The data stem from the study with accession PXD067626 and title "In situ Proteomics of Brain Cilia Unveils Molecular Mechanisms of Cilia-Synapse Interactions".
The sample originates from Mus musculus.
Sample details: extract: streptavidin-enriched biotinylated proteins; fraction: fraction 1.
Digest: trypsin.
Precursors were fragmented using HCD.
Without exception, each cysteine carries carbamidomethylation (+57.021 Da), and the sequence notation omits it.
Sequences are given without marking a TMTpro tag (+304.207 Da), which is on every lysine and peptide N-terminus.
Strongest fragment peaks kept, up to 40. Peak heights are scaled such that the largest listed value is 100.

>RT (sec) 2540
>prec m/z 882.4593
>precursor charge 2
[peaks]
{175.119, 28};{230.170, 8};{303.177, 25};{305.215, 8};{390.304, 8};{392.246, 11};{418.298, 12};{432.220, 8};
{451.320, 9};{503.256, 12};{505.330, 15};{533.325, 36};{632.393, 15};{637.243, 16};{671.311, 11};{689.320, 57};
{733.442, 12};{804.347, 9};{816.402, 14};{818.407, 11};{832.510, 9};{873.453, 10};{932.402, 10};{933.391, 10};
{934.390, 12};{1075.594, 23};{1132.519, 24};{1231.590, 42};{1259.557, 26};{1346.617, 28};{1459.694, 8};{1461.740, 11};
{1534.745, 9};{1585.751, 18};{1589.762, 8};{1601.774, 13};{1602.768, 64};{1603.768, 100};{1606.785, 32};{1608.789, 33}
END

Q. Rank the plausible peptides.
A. LDVTVQDQEEQR
P(correct): 99%
Could also be: -

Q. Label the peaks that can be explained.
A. 175.119 y1 | 303.177 y2 | 432.220 y3 | 689.320 y5 | 804.347 y6 | 932.402 y7 | 1132.519 y9 | 1231.590 y10 | 1346.617 y11 | 418.298 b1 | 533.325 b2 | 632.393 b3 | 733.442 b4 | 832.510 b5 | 1075.594 b7 | 1461.740 b10 | 671.311 y5-H2O | 390.304 a1 | 505.330 a2 | 873.453 prec-H2O^2 | 305.215 whole tag